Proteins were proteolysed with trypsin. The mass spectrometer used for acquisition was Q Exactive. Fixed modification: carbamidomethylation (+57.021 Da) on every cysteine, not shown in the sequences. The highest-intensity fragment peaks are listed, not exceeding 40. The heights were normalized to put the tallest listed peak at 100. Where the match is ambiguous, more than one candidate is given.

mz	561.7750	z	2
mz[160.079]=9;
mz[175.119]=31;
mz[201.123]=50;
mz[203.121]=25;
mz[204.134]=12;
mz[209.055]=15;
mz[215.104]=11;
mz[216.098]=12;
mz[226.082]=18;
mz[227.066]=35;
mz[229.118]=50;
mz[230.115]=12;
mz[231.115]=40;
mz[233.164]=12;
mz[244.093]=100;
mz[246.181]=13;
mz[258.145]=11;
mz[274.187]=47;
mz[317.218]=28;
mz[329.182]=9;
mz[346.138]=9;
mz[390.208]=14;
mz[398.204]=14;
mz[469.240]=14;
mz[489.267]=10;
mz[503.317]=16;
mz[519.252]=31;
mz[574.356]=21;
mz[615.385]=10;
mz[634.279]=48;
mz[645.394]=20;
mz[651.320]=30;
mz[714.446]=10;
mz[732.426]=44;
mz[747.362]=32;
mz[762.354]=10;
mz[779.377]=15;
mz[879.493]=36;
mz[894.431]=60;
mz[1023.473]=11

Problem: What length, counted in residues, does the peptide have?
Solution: A total of 9 residues.

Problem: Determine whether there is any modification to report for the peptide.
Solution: No, nothing to report.

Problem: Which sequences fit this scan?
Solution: VEFLDESQR
Confidence: 99%

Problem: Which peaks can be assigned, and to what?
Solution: y(1) 175.119; y(3) 390.208; y(4) 519.252; y(5) 634.279; y(6) 747.362; y(7) 894.431; y(8) 1023.473; b(2) 229.118; b(4) 489.267; a(2) 201.123

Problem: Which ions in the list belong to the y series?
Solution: y1, y3, y4, y5, y6, y7 and y8.

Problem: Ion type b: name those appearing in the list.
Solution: b2 and b4.

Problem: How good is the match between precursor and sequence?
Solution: Calculated m/z: 561.7749; error: +0.1 ppm.